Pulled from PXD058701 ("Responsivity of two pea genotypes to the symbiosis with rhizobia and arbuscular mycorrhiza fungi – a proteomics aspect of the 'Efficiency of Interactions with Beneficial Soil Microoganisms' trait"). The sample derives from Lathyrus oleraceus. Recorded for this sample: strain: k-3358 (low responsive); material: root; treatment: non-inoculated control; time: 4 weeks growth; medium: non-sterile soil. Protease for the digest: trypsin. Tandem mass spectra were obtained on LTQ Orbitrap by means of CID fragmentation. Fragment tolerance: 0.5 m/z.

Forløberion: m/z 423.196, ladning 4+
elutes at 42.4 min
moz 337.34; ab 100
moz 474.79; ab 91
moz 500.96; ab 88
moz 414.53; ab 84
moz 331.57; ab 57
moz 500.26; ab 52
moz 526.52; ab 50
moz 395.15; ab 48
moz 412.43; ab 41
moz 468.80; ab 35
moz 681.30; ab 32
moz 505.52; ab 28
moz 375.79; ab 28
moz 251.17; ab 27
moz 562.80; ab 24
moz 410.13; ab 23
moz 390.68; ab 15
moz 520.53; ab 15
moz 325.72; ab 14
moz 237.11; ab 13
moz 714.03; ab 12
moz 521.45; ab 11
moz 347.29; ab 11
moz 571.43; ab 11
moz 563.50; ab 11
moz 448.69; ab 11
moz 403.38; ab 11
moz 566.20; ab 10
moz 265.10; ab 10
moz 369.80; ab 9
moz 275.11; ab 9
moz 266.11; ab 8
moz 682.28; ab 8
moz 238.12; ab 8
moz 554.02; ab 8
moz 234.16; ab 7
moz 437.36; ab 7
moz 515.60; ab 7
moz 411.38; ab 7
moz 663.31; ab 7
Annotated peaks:
b2 251.17
y8+++ 337.34
y3 347.29
y9+++ 375.79
y7-H2O++ 403.38
y7++ 412.43
b4 437.36
b11+++ 448.69
y8++ 505.52
y13+++ 526.52
y9-H2O++ 554.02
b5 566.20
b9++ 571.43
b6 681.30
b6 isotope 682.28
b12-H2O++ 714.03
Best candidate: LHEGEDWHHSDTVK (very high, 99%)
Modified residues: none
Theoretical neutral mass: 1688.7543 Da
Matched intensity: 38%
Backbone bonds with an ion: 8 of 13
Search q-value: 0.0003
Organism: Pisum sativum
Precursor neutral mass: 1688.755 Da
Residues whose order the peaks leave open: E3-G4, S10-D11, T12-K14